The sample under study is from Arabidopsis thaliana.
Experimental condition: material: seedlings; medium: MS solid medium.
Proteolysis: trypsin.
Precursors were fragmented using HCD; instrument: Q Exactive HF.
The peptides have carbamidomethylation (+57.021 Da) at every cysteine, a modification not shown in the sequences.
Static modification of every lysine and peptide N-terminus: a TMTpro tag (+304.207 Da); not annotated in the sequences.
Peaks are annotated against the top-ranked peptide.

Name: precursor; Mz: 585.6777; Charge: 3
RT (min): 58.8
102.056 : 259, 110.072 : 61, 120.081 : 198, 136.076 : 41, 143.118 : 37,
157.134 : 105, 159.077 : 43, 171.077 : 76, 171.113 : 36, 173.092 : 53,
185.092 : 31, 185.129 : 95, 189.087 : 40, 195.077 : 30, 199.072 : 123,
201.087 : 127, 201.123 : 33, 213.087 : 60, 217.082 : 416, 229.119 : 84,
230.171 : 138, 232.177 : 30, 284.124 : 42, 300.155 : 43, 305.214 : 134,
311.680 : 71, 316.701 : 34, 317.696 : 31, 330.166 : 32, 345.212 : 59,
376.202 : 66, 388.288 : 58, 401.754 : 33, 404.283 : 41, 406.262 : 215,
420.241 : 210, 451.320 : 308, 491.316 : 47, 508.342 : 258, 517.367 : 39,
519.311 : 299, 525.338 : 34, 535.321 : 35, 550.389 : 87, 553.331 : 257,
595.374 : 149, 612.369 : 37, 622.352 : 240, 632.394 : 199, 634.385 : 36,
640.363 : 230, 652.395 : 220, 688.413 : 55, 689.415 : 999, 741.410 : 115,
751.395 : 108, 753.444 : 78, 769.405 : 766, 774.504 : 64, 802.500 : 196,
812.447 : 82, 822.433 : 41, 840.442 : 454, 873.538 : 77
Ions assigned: 689.415 (b_4) | 451.320 (y_1) | 519.311 (b_2) | 102.056 (immonium E) | 508.342 (y_2) | 652.395 (y_4) | 420.241 (b_1) | 632.394 (b_3) | 802.500 (b_5) | 595.374 (y_3) | 305.214 (tag ion) | 753.444 (y_5) | 873.538 (b_6) | 774.504 (a_5) | 491.316 (a_2) | 634.385 (y_4-H2O) | 317.696 (y_4-H2O²⁺)
Match: DVIGIAETGSGK, 0.99
Formula: C64[13C]14H133N15[15N]4O25 | Calculated mass: 1754.0071 Da | Mass error: +2.4 ppm | Bonds covered: 11 of 11 | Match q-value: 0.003 | Observed mass: 1754.011 Da